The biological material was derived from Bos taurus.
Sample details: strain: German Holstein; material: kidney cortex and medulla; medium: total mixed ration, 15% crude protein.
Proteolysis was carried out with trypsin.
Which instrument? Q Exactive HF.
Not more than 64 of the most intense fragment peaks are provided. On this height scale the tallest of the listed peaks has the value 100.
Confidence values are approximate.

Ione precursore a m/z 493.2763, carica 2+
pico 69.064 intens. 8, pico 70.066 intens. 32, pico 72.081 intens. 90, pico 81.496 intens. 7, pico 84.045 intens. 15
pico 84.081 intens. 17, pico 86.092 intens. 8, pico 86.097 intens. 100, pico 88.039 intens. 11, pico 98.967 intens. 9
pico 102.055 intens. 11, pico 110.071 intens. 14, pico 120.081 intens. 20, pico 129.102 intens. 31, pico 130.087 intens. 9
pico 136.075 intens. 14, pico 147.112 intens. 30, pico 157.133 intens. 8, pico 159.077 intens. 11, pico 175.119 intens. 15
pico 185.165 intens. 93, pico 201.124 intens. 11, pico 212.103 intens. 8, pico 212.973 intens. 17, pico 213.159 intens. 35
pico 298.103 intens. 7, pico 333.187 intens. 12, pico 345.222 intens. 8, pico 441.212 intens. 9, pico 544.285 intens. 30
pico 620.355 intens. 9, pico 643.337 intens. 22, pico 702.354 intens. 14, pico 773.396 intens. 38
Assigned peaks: y1 = 147.112; y2 = 333.187; y4 = 544.285; y6 = 702.354; y7 = 773.396; b2 = 213.159; y1-H2O = 129.102; y1-NH3 = 130.087; a2 = 185.165; internal AS = 159.077; internal PN = 212.103; imm P = 70.066; imm V = 72.081; imm K-NH3 = 84.081; imm L/I = 86.097
Sequence: VLASAPNWK (99%)
Formula: C46H72N12O12
Calculated mass: 984.5393 Da
Intensity explained: 71%
Bonds covered: 5 of 8
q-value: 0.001
Neutral mass: 984.538 Da